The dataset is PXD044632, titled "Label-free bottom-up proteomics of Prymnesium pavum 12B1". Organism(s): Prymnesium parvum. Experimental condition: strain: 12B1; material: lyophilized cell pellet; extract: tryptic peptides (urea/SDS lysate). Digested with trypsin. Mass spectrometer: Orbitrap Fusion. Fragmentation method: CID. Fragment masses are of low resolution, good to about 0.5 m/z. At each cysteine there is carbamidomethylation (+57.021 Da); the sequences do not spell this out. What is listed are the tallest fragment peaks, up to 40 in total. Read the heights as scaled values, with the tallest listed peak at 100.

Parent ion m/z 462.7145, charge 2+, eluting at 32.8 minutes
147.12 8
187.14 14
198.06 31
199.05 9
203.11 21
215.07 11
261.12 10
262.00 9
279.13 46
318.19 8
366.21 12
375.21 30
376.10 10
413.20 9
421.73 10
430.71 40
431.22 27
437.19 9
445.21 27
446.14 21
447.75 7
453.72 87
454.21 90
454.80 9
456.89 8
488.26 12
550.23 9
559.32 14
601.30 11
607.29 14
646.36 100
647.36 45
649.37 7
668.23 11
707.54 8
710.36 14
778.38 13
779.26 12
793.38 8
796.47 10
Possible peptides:
1) MM[Oxidation]SALGGNK (very likely, 90%)
2) M[Oxidation]MSALGGNK (long shot, 10%)
Monoisotopic mass: 923.4205 Da; Share of listed intensity explained: 51%; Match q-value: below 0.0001; Neutral mass: 923.414 Da; Residues the ladder does not order: G7-N8
Annotation under the best match: 147.12 y1+; 318.19 y3+; 375.21 y4+; 488.26 y5+; 559.32 y6+; 646.36 y7+; 793.38 y8+; 279.13 b2+; 366.21 b3+; 437.19 b4+; 550.23 b5+; 607.29 b6+; 778.38 b8+; 261.12 b2-H2O+ or y2+; 454.21 prec-H2O++; 376.10 y4+ isotope; 647.36 y7+ isotope